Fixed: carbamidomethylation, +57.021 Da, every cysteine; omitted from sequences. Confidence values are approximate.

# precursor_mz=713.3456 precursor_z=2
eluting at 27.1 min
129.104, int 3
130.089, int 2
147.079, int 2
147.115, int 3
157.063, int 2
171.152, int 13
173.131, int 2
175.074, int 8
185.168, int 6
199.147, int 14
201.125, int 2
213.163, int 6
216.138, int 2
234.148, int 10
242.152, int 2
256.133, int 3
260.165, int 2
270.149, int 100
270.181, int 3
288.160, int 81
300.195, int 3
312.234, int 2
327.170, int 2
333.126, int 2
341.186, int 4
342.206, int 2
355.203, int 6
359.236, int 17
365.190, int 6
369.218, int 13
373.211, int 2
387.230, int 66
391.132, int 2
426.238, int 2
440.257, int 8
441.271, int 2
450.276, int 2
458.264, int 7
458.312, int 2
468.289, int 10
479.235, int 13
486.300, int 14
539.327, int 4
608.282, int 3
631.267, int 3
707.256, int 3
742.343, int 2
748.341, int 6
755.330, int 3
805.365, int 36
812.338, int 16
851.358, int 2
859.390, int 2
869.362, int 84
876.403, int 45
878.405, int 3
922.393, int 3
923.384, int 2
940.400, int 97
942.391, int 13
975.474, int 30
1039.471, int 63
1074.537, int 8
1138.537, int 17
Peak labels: 129.104: y1-H2O | 130.089: y1-NH3 | 147.079: a2 | 147.115: y1 | 157.063: b2-H2O | 171.152: int(VV-CO) | 173.131: int(SI-CO) | 175.074: b2 | 185.168: int(IV-CO) | 199.147: int(VV) | 201.125: int(SI) | 213.163: int(IV) | 216.138: y2-H2O | 234.148: y2 | 260.165: a3 | 270.149: b3-H2O | 288.160: b3 | 300.195: int(SIV) | 312.234: int(IVV) | 333.126: int(NMS) | 359.236: a4 | 365.190: y3 | 369.218: b4-H2O | 387.230: b4 | 391.132: int(M(ox)EN) | 468.289: b5-H2O | 479.235: y4 | 486.300: b5 | 539.327: b6-H2O | 608.282: y5 | 748.341: y7-CH4SO | 805.365: y8-CH4SO | 812.338: y7 | 851.358: y8-H2O | 869.362: y8 | 876.403: y9-CH4SO | 922.393: y9-H2O | 940.400: y9 | 975.474: y10-CH4SO | 1039.471: y10 | 1074.537: y11-CH4SO | 1138.537: y11
Candidate sequences:
- SSIVVAGGM(ox)ENMSK (almost certain)
PTMs: oxidation on M9
Calculated mass: 1424.6640 Da
Matched intensity: 91%
Cleavages seen: 11 of 13
Protein match: Acetyl-CoA acetyltransferase, cytosolic (ACAT2, Q9BWD1)
Location: 111-124
Species: Homo sapiens

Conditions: Biological source: Homo sapiens. Fragmentation mode: HCD.